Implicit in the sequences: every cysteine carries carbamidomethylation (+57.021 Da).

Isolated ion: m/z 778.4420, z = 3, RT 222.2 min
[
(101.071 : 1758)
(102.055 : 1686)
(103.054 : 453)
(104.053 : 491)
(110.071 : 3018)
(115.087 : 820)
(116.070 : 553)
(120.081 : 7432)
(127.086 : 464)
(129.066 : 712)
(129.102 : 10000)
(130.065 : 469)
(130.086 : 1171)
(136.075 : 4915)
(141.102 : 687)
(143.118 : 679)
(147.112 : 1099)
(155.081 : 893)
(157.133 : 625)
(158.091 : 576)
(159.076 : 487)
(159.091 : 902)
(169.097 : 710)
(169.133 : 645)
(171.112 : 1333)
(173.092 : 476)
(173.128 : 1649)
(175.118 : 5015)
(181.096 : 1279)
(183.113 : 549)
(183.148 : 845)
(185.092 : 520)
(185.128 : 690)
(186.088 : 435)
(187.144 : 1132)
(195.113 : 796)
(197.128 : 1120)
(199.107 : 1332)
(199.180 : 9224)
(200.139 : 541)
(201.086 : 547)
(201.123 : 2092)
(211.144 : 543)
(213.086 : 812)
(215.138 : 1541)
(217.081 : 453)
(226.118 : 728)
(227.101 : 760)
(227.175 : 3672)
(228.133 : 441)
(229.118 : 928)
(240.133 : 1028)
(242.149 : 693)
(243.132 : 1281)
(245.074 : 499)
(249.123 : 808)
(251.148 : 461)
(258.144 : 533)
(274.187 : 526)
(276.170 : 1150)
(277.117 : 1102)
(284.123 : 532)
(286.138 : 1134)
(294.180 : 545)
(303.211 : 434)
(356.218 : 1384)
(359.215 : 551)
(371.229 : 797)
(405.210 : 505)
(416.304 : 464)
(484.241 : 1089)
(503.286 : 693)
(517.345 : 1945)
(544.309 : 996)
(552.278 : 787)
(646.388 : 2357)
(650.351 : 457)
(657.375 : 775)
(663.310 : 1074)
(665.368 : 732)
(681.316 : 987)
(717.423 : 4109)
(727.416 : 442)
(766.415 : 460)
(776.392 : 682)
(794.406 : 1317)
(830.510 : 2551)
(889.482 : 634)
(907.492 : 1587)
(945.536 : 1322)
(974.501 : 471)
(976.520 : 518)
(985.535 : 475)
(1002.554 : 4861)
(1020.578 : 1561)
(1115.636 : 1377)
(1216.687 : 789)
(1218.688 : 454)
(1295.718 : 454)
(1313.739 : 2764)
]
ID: LIEFFKEIPTLGDLAETLKR
ID confidence: 0.99
Source protein: Pyrin and HIN domain-containing protein 1 (PYHIN1, Q6K0P9) | Location: 65-84 | Taxon: Homo sapiens | Measured neutral mass: 2332.304 Da
Explained peaks: a2+ 199.180 | imm F 120.081 | y1+ 175.118 | y9+ 1002.554 | y6+ 717.423 | b2+ 227.175 | y12+ 1313.739 | y7+ 830.510 | y5+ 646.388 | internal DL-CO 201.123 | y4+ 517.345 | imm E 102.055 | b7+ 907.492 | b8+ 1020.578 | internal TL 215.138 | b3+ 356.218 | y10+ 1115.636 | internal LG 171.112 | internal PT 199.107 | y8+ 945.536 | internal IE 243.132 | internal PT-H2O 181.096 | internal FK 276.170 | internal LGD 286.138 | internal TL-CO 187.144 | internal TL-H2O 197.128 | internal EF 277.117 | internal PTLGD 484.241 | internal KE-H2O 240.133 | internal DL 229.118 | internal IP-CO 183.148 | internal EF-CO 249.123 | internal KEI 371.229 | y11+ 1216.687 | internal EFFK 552.278 | y12++ 657.375 | b4+ 503.286 | internal LA 185.128 | internal LG-CO 143.118 | b7-H2O+ 889.482 | internal LA-CO 157.133 | y1-NH3+ 158.091 | y6++ 359.215 | internal AE 201.086 | internal IP 211.144 | y3-NH3++ 200.139 | internal KE 258.144 | internal FKE 405.210 | internal AE-CO 173.092 | y9-NH3+ 985.535 | y3+ 416.304 | b5+ 650.351 | y12-H2O+ 1295.718 | b10+ 1218.688 | y2+ 303.211

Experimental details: Biological source: Homo sapiens. The sample: material: peripheral blood mononuclear cells; treatment: inflammatory stimulation; extract: nuclear proteins; method: Q Exactive LC-MS/MS. Digestion was done with trypsin. Fragmentation was done with HCD.